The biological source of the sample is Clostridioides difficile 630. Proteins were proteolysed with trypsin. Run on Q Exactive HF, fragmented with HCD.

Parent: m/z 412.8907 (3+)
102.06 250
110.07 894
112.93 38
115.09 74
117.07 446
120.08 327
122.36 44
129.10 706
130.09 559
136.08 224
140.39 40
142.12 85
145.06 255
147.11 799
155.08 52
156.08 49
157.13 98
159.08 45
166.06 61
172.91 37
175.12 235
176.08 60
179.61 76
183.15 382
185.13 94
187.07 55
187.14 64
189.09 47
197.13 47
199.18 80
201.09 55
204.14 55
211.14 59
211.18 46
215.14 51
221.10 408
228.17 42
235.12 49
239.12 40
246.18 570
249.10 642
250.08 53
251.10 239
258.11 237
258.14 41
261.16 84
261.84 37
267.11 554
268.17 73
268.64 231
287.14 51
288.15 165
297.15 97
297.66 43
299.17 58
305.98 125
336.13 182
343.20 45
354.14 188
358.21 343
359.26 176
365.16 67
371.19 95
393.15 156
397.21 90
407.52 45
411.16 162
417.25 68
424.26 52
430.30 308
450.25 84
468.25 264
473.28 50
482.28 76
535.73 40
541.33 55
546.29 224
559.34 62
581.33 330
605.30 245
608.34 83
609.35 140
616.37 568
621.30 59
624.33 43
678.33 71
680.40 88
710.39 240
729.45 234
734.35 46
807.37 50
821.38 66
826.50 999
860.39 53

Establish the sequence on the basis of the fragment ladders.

Precursor neutral mass is 1235.650 Da (m/z 412.8907, charge state 3+).

y ladder as read from the C-terminus, with water plus a proton (19.018) as the base:
y1 147.11: +128.09 = K
y2 246.18: +99.07 = V
y3 359.26: +113.08 = L/I
y4 430.30: +71.04 = A
y5 559.34: +129.04 = E
y6 616.37: +57.03 = G
y7 729.45: +113.08 = L/I
y8 826.50: +97.05 = P
MH+ - last y ion: 410.16 = a gap, not read here

Reading the b ions from the N-terminus, with a proton (1.007) as the start:
b2 145.06: +144.05 = a gap consistent with G + S
b4 411.16: +266.10 = a gap consistent with E + H
b6 621.30: +210.14 = a gap consistent with L/I + P
b7 678.33: +57.03 = G
b8 807.37: +129.04 = E

From these steps alone: <gap 144.05><gap 266.10>PLGEALVK. L = Leu or Ile.

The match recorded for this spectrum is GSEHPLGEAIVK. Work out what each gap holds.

The gap of 144.05 is GS, calculated 144.053.
The gap of 266.10 is EH, calculated 266.102.
Calculated mass 1235.651 Da; observed 1235.650 Da.

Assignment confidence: 0.99
Peak assignments: immonium E (102.06), immonium H (110.07), a2 (117.07), y1-H2O (129.10), y1-NH3 (130.09), b2 (145.06), y1 (147.11), int. AI-CO (157.13), int. GE-CO (159.08), int. PL-CO (183.15), int. AI (185.13), int. GE (187.07), int. EA (201.09), int. PL (211.14), y2-H2O (228.17), int. HP (235.12), int. EH-CO (239.12), y2 (246.18), int. EH-H2O (249.10), int. GEA (258.11), int. EH (267.11), int. PLG (268.17), int. SEH-H2O (336.13), int. SEH (354.14), y3 (359.26), int. LGEA (371.19), b4-H2O (393.15), int. PLGE (397.21), b4 (411.16), y4 (430.30), int. PLGEA (468.25), y9-H2O^2 (473.28), y9^2 (482.28), y5-H2O (541.33), y5 (559.34), y11-H2O^2 (581.33), y6 (616.37), b6 (621.30), b7 (678.33), y7 (729.45), b8 (807.37), y8 (826.50), b9-H2O (860.39)